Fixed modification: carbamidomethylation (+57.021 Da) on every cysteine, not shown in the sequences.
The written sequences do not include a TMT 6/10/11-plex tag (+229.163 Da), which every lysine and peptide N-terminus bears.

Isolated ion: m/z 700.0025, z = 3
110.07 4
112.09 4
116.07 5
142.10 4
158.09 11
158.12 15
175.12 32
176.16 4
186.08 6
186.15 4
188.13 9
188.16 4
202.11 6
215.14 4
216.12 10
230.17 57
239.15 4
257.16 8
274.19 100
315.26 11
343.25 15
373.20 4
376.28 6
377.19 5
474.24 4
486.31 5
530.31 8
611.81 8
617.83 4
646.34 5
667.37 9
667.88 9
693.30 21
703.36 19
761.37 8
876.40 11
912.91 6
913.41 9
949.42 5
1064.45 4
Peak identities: 175.12 y(1) +R; 274.19 y(2) +V; 693.30 y(6); 611.81 y(9)²⁺ +KGD; 343.25 b(1) +I; 486.31 b(2) +E[Methyl]; 646.34 b(3) +C; 761.37 b(4) +D; 876.40 b(5) +D; 703.36 b(8)²⁺ +KGD; 912.91 b(12)²⁺; 158.09 y(1)-NH3; 257.16 y(2)-NH3; 315.26 a(1); 530.31 internal-DKG; 112.09 R-NH3 immonium; 230.17 tag ion; 913.41 b(12)²⁺ isotope
Matches:
1. IE[Methyl]CDDKGDGSCDVR (90%)
Mods: methylation on E2; Elemental formula: C78[13C]8H142N22[15N]2O32S2; Theoretical neutral mass: 2096.9872 Da; Precursor error: -0.8 ppm; Explained intensity: 72%; Bond coverage: 8 of 13; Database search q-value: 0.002; Neutral mass: 2096.986 Da; Order taken from the database: K6-D8, G9-D12

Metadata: The biological source of the sample is Mus musculus. Sample details: strain: C57BL/6 background; material: tibialis anterior muscle; health: mixed: healthy and Duchenne muscular dystrophy models; time: 16 weeks of age; multiplexed genotypes: wild type, mdx, mdx52 (3 mice each); fraction: IEF fraction 15. Digestion: trypsin. MS2 spectra: HCD, acquired on Q Exactive.